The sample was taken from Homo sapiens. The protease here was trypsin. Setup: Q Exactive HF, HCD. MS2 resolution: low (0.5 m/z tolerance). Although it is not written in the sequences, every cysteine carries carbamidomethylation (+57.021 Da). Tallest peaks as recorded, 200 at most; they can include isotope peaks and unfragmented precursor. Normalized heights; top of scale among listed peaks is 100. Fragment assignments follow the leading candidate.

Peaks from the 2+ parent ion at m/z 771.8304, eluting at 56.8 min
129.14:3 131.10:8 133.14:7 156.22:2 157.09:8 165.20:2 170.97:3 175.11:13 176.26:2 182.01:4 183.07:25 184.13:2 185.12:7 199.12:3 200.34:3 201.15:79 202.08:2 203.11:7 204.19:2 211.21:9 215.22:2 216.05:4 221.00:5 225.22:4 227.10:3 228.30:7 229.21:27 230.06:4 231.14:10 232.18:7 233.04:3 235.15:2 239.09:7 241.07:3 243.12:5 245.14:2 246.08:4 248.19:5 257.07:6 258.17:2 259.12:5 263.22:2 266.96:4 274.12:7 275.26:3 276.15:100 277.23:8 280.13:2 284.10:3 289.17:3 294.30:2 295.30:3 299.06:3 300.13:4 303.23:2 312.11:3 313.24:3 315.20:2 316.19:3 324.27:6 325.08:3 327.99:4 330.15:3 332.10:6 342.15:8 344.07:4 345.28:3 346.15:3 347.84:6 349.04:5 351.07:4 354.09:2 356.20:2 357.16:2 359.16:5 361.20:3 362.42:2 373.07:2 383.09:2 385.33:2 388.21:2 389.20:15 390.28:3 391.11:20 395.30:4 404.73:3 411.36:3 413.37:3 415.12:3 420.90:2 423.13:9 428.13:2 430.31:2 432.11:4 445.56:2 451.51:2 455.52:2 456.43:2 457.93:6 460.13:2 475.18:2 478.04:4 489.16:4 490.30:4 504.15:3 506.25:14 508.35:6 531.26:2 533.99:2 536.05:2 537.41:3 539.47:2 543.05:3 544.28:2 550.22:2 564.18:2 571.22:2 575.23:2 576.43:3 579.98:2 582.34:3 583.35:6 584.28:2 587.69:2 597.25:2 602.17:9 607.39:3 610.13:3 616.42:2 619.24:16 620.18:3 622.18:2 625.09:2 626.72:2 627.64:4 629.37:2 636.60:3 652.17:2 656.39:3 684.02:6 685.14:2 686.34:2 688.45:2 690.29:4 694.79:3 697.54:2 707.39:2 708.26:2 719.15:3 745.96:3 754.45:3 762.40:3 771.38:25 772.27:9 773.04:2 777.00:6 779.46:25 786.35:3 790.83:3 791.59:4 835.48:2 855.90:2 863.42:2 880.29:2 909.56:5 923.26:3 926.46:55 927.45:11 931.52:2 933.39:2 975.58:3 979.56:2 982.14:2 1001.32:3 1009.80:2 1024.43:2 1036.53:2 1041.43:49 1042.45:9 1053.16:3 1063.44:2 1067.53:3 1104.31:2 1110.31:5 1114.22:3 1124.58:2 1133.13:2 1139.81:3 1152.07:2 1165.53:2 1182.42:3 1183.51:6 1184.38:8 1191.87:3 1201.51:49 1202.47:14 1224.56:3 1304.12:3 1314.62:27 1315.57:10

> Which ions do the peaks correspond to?
175.11: y1 +R
276.15: y2 +T
391.11: y3 +D
506.25: y4 +D
619.24: y5 +L
779.46: y6 +C
926.46: y7 +F
1041.43: y8 +D
1201.51: y9 +C
1314.62: y10 +L
229.21: b2 +EV
342.15: b3 +L
1183.51: y9-H2O
1184.38: y9-NH3
211.21: b2-H2O
324.27: b3-H2O
201.15: a2
620.18: y5 isotope
927.45: y7 isotope
1042.45: y8 isotope
1202.47: y9 isotope
1315.57: y10 isotope

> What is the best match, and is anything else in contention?
EVLCDFCLDDTR
Confidence: 99%
Other candidates: none in contention